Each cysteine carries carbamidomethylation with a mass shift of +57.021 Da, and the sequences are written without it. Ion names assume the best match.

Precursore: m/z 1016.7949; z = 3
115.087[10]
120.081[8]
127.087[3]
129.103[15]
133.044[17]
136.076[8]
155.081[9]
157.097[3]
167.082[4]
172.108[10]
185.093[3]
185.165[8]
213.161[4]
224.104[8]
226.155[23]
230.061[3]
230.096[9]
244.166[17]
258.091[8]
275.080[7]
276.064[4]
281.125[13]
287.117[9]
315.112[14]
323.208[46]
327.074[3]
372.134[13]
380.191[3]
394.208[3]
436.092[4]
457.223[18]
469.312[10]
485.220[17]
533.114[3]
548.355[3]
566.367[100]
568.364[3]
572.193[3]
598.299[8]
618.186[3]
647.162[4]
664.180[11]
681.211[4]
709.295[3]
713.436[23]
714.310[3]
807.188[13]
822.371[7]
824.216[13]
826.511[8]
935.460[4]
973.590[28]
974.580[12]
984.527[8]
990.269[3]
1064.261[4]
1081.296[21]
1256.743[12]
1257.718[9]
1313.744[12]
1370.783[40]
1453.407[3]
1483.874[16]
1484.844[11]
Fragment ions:
ion	m/z
y2 +PK	244.166
y4 +PK	469.312
y5 +P	566.367
y6 +F	713.436
y7 +I	826.511
y8 +F	973.590
y11 +PSV	1256.743
y12 +G	1313.744
y13 +G	1370.783
y14 +L	1483.874
y19(2+)	984.527
b2 +CN(+0.98)	276.064
b3 +C	436.092
b5 +NN	664.180
b6 +C	824.216
b8 +PC	1081.296
y1-18	129.103
y2-18	226.155
b4-17	533.114
b5-17	647.162
b6-17	807.188
b8-17	1064.261
a1	133.044
int. PG-28	127.087
int. PG	155.081
int. PS-28	157.097
int. PS-18	167.082
int. PS	185.093
int. CP-28	230.096
int. CP	258.091
int. CN	275.080
int. CPG	315.112
int. PPK	323.208
int. NCP	372.134
int. PGCGL	485.220
int. PCPGC	572.193
int. PGCGLL	598.299
imm F	120.081
Sequence: CN(+0.98)CNNCPCPGCGLLGGPSVFIFPPKPK (90%) or CNCN(+0.98)NCPCPGCGLLGGPSVFIFPPKPK (10%)
These differ only in where the modification sits.
PTMs: deamidation on N2 | Formula: C131H202N36O38S5 | Calculated mass: 3047.3584 Da | Explained intensity: 77% | Bond coverage: 15 of 26 | Observed mass: 3047.363 Da | Order not fixed by the main ion series: C1-N2, P7-C8, P9-L13, P17-V19, P24-K25, P26-K27

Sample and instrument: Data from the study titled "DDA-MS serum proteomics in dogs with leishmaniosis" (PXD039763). The sample is from Canis lupus familiaris. Digestion protease: trypsin. Spectrometer: Q Exactive.